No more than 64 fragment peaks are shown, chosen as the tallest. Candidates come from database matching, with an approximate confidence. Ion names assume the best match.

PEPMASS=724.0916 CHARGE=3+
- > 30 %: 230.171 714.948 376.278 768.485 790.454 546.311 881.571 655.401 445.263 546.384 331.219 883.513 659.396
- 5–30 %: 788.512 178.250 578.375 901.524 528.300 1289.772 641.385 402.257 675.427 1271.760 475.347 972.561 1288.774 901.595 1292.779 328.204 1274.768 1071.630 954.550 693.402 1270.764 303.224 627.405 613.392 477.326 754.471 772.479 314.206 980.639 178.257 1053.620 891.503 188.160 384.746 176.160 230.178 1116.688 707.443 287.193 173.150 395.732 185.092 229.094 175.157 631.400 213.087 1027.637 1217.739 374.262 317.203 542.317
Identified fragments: 230.171: cleaved tag | 317.203: b1+ | 376.278: y1+ | 395.732: y5++ | 445.263: b2+ | 477.326: y2+ | 542.317: b3+ | 578.375: y3+ | 627.405: a4+ | 655.401: b4+ | 693.402: y4+ | 768.485: b5+ | 790.454: y5+ | 881.571: b6+ | 891.503: y6+ | 980.639: b7+
Best match: (+229.16)-SQPILLVNNATPDTTK(+229.16)
Confidence in the match: very strong, 99%
Modified residues: a TMT 6/10/11-plex tag on the N-terminus and a TMT 6/10/11-plex tag on K16 | Precursor mass error: +5.5 ppm | Bonds covered: 13 of 15 | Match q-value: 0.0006 | Protein match: Ig domain protein group 2 domain protein (Dhaf_4728, B8FYX1) | Residues: 278-293 | Neutral mass: 2169.253 Da | Order not fixed by the main ion series: N8-A10

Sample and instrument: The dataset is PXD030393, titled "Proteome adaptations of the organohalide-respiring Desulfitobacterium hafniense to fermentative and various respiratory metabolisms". The analysed material came from Desulfitobacterium hafniense DCB-2. Proteins were digested with trypsin. Peptides were fragmented with HCD and the spectra were recorded on Orbitrap Fusion Lumos.